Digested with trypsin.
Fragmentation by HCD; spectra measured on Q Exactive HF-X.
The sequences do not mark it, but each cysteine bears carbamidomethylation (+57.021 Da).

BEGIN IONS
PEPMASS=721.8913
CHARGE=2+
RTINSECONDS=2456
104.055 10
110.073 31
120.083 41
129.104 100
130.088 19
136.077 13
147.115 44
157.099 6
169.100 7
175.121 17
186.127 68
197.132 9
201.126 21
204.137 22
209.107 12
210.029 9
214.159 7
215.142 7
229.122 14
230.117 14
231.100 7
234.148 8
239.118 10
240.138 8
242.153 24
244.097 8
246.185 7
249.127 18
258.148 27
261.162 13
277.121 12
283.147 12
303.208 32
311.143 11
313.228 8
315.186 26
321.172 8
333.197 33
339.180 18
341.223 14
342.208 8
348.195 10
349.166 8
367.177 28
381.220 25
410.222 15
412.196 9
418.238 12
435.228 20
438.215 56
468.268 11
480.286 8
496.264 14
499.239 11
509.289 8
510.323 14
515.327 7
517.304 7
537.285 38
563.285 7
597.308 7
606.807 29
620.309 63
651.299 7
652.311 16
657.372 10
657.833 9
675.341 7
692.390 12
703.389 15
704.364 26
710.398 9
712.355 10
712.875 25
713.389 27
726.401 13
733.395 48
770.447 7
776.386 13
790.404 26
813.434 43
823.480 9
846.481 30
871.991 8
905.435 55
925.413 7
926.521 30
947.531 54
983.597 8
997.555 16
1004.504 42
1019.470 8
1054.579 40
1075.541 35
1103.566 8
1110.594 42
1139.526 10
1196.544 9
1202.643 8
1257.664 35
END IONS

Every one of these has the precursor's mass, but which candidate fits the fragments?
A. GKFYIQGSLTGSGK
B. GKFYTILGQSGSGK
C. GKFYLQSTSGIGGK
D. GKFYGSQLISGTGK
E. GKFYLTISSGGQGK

Option B: GKFYTILGQSGSGK.

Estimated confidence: 0.90
Assignments: 129.104 = y1-H2O; 186.127 = b2; 620.309 = y7; 947.531 = y10; 733.395 = y8; 147.115 = y1; 1110.594 = y11; 120.083 = immonium F; 1257.664 = y12; 333.197 = b3; 846.481 = y9; 713.389 = parent-NH3++; 315.186 = b3-H2O; 204.137 = y2; 435.228 = y5; 130.088 = y1-NH3; 496.264 = b4; 136.077 = immonium Y; 692.390 = b6-H2O; 468.268 = a4; 348.195 = y4; 823.480 = b7; 710.398 = b6; 412.196 = internal-FYT; 169.100 = b2-NH3; 597.308 = b5; 563.285 = y6
Probable co-eluting peptide: VGTMGALSTDVHVR, charge 2, m/z 721.89; its peaks: 157.099 = b2; 175.121 = y1; 258.148 = b3; 510.323 = y4; 726.401 = y6; 813.434 = y7; 926.521 = y8; 997.555 = y9; 1054.579 = y10